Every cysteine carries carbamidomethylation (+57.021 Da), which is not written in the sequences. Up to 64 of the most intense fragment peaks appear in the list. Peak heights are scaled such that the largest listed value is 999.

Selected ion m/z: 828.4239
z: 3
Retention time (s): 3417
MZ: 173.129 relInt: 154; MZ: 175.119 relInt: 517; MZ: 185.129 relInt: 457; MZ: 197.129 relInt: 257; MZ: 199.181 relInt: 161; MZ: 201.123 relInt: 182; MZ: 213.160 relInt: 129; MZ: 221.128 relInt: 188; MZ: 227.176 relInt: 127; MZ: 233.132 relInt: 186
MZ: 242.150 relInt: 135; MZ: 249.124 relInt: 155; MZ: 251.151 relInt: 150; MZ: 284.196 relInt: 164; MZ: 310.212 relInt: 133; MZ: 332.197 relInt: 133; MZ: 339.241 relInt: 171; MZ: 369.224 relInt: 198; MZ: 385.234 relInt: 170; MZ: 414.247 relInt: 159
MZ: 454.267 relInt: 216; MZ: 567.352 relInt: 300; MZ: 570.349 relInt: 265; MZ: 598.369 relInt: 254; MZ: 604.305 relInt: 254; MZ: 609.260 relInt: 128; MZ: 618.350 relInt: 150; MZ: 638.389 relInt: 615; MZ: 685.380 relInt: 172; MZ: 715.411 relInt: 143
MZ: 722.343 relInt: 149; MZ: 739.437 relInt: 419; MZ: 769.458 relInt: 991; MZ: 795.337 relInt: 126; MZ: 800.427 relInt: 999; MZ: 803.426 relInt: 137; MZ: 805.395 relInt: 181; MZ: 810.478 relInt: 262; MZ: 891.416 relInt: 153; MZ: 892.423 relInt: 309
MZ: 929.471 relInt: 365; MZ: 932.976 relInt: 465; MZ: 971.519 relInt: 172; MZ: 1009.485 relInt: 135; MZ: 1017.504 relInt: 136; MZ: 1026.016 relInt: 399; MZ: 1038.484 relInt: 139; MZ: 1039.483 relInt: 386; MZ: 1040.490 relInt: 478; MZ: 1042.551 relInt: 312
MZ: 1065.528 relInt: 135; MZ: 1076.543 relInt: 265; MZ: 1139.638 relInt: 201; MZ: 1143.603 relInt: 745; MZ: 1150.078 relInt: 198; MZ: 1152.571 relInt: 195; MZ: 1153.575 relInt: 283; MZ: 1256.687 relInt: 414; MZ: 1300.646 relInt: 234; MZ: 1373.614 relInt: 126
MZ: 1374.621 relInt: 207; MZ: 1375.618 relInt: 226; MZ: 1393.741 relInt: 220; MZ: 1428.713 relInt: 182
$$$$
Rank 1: LAFTWGGDELHLTLEPVGEAATR (very high)
Modifications: none | Chemical formula: C112H171N29O35 | Precursor mass error: +0.3 ppm | Explained intensity: 35% | Taxon: Frankia alni | Measured neutral mass: 2482.250 Da | Order not fixed by the main ion series: L1-A2, G6-L10, P16-V17, G18-T22
Peak annotations: y8 (800.427); y11 (1143.603); y1 (175.119); y18^2+ (932.976); b2 (185.129); y12 (1256.687); y19^2+ (1026.016); y9 (929.471); y10 (1042.551); y20^2+ (1076.543); y6 (604.305); y13 (1393.741); y21^2+ (1150.078); y19-NH3^2+ (1017.504); b3 (332.197)

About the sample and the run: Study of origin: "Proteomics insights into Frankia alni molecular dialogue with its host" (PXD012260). The analysed material came from Frankia alni ACN14a. Digestion of the proteins employed trypsin. Instrument | Q Exactive.